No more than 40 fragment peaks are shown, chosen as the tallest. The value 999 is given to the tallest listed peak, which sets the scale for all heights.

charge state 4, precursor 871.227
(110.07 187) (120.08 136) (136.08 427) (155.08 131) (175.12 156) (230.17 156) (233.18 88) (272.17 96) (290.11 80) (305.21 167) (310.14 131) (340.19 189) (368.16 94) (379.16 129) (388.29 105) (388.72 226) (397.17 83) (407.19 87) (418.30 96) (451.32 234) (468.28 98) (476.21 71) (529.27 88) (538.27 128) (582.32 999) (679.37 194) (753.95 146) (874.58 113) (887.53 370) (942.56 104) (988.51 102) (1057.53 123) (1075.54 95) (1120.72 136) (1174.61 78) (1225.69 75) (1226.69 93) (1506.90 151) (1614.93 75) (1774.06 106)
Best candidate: (+304.21)-YGGPPPDSVYSGVQPGIGTEVFVGK(+304.21)IPR
Est. probability: 90%
Elemental formula: C148[13C]14H251N35[15N]4O45
Theoretical neutral mass: 3480.8902 Da
Matched intensity: 67%
Cleavages seen: 12 of 27
Protein match: Heterogeneous nuclear ribonucleoprotein R (HNRNPR, O43390)
Position in protein: 147-174
Stretches of unproven order: P5-D7, Y10-Q14, P15-I17, G18-V21, F22-V23, G24-I26
Assignments: 175.12 = y1 +R; 272.17 = y2 +P; 874.58 = y5 +GK(+304.21)I; 1120.72 = y7 +FV; 1506.90 = y11; 753.95 = y11++; 1774.06 = y14 +PGI; 887.53 = y14++; 468.28 = b1 +(+304.21)-Y; 582.32 = b3 +GG; 679.37 = b4 +P; 988.51 = b7 +PPD; 1075.54 = b8 +S; 1174.61 = b9 +V; 942.56 = y15-H2O++; 1057.53 = b8-H2O; 155.08 = int GP; 310.14 = int PPD; 397.17 = int PPDS; 407.19 = int PPPD; 120.08 = immonium F; 136.08 = immonium Y; 305.21 = tag ion

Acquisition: Sample organism: Homo sapiens. Experimental condition: strain: LNCaP; material: nuclear lysate. The digest was prepared with trypsin. Setup: Orbitrap Exploris 480, HCD.